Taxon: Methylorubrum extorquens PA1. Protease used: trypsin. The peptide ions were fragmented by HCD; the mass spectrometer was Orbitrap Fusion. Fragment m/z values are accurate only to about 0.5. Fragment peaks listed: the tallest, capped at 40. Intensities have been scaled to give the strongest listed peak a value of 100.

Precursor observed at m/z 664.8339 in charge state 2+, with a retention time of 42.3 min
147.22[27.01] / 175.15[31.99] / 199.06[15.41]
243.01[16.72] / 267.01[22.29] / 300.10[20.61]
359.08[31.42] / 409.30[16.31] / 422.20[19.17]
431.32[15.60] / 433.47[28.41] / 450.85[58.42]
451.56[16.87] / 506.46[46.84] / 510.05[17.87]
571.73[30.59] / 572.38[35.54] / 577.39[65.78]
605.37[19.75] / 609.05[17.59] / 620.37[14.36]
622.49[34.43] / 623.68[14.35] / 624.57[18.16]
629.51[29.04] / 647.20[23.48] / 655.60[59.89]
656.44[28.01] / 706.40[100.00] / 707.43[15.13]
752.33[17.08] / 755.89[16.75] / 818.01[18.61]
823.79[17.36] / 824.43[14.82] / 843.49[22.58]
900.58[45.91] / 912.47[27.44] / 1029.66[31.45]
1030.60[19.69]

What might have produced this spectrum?
ADIEGHEAAFLR
Confidence in the match: 99%
Alternatives: -

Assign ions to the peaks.
| m/z | ion |
|---|---|
| 175.15 | y1 |
| 300.10 | b3 |
| 422.20 | y7++ |
| 450.85 | y8++ |
| 506.46 | y4 |
| 571.73 | y10++ |
| 577.39 | y5 |
| 605.37 | b6-H2O |
| 620.37 | y11-H2O++ |
| 629.51 | y11++ |
| 655.60 | p-H2O++ |
| 706.40 | y6 |
| 707.43 | y6 isotope |
| 752.33 | b7 |
| 843.49 | y7 |
| 900.58 | y8 |
| 1029.66 | y9 |
| 1030.60 | y9 isotope |

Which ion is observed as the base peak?
The signal at m/z 706.40 is annotated y6: the last 6 residues (EAAFLR), charge 1+.